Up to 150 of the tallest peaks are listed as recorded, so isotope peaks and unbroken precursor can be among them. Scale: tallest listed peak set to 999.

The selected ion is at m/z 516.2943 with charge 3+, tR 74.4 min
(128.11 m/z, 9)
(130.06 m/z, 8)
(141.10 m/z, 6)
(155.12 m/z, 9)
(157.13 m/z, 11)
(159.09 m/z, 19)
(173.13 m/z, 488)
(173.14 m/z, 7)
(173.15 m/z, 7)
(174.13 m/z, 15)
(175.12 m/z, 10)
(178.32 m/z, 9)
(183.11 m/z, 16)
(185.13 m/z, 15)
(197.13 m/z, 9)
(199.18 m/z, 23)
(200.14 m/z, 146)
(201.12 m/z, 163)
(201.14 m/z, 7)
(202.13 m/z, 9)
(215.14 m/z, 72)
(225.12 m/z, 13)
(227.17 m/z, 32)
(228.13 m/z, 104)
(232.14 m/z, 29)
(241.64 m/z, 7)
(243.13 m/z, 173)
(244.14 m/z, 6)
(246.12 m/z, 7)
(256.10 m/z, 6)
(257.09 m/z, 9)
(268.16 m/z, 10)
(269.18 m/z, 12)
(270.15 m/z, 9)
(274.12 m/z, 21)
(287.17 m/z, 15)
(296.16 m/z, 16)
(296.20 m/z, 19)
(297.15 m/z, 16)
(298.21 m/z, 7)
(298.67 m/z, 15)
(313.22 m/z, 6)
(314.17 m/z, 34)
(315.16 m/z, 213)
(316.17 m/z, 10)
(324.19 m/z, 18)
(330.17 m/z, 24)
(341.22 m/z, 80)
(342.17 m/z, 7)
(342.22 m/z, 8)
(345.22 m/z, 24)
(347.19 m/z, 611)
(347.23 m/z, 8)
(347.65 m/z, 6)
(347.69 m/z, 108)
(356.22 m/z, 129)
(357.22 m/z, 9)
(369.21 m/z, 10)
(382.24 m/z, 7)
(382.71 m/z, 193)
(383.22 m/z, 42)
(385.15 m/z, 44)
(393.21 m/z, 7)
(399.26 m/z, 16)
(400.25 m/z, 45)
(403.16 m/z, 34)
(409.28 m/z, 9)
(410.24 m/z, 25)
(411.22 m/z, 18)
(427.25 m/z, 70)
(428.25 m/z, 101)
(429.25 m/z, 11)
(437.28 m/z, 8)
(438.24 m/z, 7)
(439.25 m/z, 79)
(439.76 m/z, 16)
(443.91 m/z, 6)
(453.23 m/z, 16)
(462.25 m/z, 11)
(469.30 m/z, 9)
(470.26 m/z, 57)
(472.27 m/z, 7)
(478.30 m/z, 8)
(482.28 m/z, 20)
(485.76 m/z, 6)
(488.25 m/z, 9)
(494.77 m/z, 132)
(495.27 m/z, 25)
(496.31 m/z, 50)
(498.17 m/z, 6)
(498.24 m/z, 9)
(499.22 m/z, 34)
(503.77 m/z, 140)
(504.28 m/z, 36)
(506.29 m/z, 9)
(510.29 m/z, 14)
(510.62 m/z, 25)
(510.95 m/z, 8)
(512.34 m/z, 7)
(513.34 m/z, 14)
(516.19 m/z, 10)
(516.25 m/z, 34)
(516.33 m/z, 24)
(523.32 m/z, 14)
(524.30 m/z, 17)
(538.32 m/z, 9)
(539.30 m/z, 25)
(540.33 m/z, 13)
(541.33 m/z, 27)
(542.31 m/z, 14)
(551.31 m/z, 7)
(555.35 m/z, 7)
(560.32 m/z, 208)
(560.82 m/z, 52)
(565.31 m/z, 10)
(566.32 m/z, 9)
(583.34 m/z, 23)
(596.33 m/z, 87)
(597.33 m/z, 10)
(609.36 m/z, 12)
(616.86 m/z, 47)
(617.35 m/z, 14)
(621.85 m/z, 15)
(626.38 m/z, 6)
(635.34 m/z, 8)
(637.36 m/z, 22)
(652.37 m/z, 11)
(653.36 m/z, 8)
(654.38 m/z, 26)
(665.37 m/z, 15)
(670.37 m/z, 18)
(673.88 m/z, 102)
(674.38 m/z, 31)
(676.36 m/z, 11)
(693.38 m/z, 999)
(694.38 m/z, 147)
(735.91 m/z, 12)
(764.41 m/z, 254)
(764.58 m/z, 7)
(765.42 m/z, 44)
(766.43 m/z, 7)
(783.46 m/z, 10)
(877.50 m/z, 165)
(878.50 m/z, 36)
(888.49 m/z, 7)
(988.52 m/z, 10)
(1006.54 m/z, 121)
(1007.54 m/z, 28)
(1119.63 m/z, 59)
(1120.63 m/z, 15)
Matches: {"SLNLLQ(deam)LAPGGHLGR": "99%"}
Modifications: deamidation on Q6
Elemental formula: C68H115N21O20
Monoisotopic mass: 1545.8627 Da
Mass error: -1.1 ppm
Intensity explained: 85%
Bond coverage: 13 of 14
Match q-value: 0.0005
Precursor neutral mass: 1545.861 Da
Order taken from the database: S1-L2
Explained peaks: LA-28 internal 157.13 | a2 173.13 | a2 M+1 174.13 | y1 175.12 | b2-18 183.11 | LA internal 185.13 | LL-28 internal 199.18 | LN-28 internal 200.14 | b2 201.12 | LN-28 internal M+1 201.14 | b2 M+1 202.13 | LQ(deam)-28 internal 215.14 | LL internal 227.17 | LN internal 228.13 | y2 232.14 | y4^2 241.64 | LQ(deam) internal 243.13 | LQ(deam) internal M+1 244.14 | a3 287.17 | b3-18 297.15 | y6^2 298.67 | Q(deam)LA internal 314.17 | b3 315.16 | b3 M+1 316.17 | LNL internal 341.22 | LNL internal M+1 342.22 | y3 345.22 | y7^2 347.19 | y7^2 M+1 347.69 | LLQ(deam) internal 356.22 | LLQ(deam) internal M+1 357.22 | y8^2 382.71 | y8^2 M+1 383.22 | a4 400.25 | b4-18 410.24 | b4-17 411.22 | LQ(deam)LA internal 427.25 | b4 428.25 | b4 M+1 429.25 | y9^2 439.25 | y9^2 M+1 439.76 | PGGHL internal 462.25 | LLQ(deam)L internal 469.30 | NLLQ(deam) internal 470.26 | y4 482.28 | y10^2 503.77 | y10^2 M+1 504.28 | parent-18^3 510.29 | parent-17^3 510.62 | parent-17^3 M+1 510.95 | a5 513.34 | b5-18 523.32 | b5-17 524.30 | y5 539.30 | b5 541.33 | y11^2 560.32 | y11^2 M+1 560.82 | y6 596.33 | y6 M+1 597.33 | y12^2 616.86 | b6-18 652.37 | b6-17 653.36 | y13-17^2 665.37 | b6 670.37 | y13^2 673.88 | y13^2 M+1 674.38 | y7-17 676.36 | y7 693.38 | y7 M+1 694.38 | y8 764.41 | y8 M+1 765.42 | b7 783.46 | y9 877.50 | y9 M+1 878.50 | y10 1006.54 | y10 M+1 1007.54 | y11 1119.63 | y11 M+1 1120.63

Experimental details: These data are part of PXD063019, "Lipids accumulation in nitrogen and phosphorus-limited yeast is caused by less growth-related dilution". The study's record names Yarrowia lipolytica and Rhodotorula toruloides. Conditions of this sample: strain: IFO0880; material: cells; method: label-free data-dependent acquisition, Orbitrap Fusion Lumos. The proteins had been digested by trypsin. Fragmentation = HCD.